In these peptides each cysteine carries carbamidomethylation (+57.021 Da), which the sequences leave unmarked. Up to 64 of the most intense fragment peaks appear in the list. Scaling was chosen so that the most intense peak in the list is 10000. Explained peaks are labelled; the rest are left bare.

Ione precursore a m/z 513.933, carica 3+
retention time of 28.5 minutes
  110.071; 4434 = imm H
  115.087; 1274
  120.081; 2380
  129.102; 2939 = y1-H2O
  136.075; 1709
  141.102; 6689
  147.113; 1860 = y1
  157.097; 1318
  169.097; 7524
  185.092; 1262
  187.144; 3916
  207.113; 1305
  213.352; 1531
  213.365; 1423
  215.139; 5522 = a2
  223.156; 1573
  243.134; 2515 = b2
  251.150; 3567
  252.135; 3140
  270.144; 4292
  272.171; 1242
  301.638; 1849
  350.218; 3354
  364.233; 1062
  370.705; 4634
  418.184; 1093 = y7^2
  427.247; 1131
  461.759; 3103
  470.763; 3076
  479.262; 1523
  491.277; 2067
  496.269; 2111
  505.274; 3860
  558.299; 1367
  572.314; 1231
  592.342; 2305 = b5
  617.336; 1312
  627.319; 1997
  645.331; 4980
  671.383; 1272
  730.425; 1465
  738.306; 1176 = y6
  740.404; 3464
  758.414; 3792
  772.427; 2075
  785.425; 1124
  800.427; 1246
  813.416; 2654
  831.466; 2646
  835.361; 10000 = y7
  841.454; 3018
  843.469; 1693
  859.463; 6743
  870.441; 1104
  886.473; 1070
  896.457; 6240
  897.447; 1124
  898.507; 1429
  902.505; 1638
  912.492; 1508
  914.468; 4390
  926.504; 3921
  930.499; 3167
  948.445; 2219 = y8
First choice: IEVLHLPSECSQK
Confidence in the match: good, 90%
Modifications: only the fixed ones
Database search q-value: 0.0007
Observed mass: 1538.777 Da

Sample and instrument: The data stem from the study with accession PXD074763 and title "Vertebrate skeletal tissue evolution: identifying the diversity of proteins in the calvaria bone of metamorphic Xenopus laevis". Sample from Xenopus laevis. Experimental condition: material: calvaria bone (frontoparietal); time: stage NF60 (metamorphic tadpole). Cleavage enzyme: trypsin. The mass spectrometer used was Q Exactive HF-X, with HCD as the fragmentation method.